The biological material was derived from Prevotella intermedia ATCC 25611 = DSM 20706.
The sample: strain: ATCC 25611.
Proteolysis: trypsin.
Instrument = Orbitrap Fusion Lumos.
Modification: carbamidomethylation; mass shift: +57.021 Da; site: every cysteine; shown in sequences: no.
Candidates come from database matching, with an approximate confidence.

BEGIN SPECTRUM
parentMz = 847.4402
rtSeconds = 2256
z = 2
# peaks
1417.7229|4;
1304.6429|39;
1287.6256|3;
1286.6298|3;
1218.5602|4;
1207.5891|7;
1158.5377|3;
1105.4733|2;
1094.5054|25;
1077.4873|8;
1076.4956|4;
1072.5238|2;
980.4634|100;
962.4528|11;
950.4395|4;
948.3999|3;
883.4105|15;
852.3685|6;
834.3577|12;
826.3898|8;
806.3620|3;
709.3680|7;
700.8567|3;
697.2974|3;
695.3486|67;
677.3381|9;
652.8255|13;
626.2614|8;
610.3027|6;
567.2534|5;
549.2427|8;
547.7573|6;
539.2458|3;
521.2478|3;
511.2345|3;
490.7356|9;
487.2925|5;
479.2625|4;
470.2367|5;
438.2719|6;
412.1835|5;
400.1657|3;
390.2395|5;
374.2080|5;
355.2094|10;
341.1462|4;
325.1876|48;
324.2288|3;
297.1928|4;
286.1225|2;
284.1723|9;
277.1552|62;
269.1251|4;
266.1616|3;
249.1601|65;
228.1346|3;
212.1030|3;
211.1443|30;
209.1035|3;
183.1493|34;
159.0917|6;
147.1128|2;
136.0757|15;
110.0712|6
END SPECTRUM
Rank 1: YILPINPGMPQDAHK, 99%
Calculated mass: 1692.8658 Da
Precursor mass error: +0.1 ppm
Intensity explained: 92%
Bonds covered: 12 of 14
Precursor neutral mass: 1692.866 Da
Residues the ladder does not order: Y1-I2, P10-Q11
Fragment assignments: 147.1128 -> y1 +K, 284.1723 -> y2 +H, 355.2094 -> y3 +A, 470.2367 -> y4 +D, 695.3486 -> y6 +PQ, 826.3898 -> y7 +M, 883.4105 -> y8 +G, 980.4634 -> y9 +P, 490.7356 -> y9^2, 1094.5054 -> y10 +N, 547.7573 -> y10^2, 1207.5891 -> y11 +I, 1304.6429 -> y12 +P, 652.8255 -> y12^2, 1417.7229 -> y13 +L, 709.3680 -> y13^2, 277.1552 -> b2 +YI, 390.2395 -> b3 +L, 487.2925 -> b4 +P, 266.1616 -> y2-18, 677.3381 -> y6-18, 962.4528 -> y9-18, 1076.4956 -> y10-18, 1077.4873 -> y10-17, 539.2458 -> y10-17^2, 1286.6298 -> y12-18, 1287.6256 -> y12-17, 700.8567 -> y13-17^2, 249.1601 -> a2, 183.1493 -> int. LP-28, 209.1035 -> int. AH, 211.1443 -> int. LP, 212.1030 -> int. NP, 228.1346 -> int. IN, 269.1251 -> int. NPG, 286.1225 -> int. PGM, 324.2288 -> int. ILP, 325.1876 -> int. PIN, 341.1462 -> int. PQD, 400.1657 -> int. NPGM, 412.1835 -> int. PQDA, 438.2719 -> int. LPIN, 479.2625 -> int. PINPG, 511.2345 -> int. PGMPQ, 549.2427 -> int. PQDAH, 610.3027 -> int. PINPGM, 626.2614 -> int. PGMPQD, 110.0712 -> imm. H, 136.0757 -> imm. Y